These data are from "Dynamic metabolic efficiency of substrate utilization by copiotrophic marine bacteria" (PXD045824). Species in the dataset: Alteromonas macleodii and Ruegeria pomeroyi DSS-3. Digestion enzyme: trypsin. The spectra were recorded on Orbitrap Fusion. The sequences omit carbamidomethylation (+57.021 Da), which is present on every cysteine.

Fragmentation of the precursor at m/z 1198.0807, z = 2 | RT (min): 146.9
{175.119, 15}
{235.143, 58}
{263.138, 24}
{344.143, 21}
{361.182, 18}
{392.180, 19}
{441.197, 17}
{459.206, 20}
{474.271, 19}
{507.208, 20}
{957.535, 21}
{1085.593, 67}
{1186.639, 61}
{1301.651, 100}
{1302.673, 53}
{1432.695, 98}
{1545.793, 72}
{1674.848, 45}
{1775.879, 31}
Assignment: YVEDLTELMDTGAELGALLGER
Estimated confidence: good, 90%
Modified residues: none; Error: -6.5 ppm; Explained intensity: 72%; Protein: Peptide synthase (SPO0826, Q5LV76); Protein positions: 43-64; Taxon: Ruegeria pomeroyi; Precursor neutral mass: 2394.147 Da; Residues whose order the peaks leave open: Y1-V2, T6-E7, M9-D10, G12-A13, E14-L18, G20-E21
Matched peaks:
mz,ion
175.119,y1
361.182,y3
474.271,y4
957.535,y9
1085.593,y11
1186.639,y12
1432.695,y14
1545.793,y15
1775.879,y17
263.138,b2
392.180,b3
507.208,b4
235.143,a2
344.143,internal VED
459.206,internal EDLT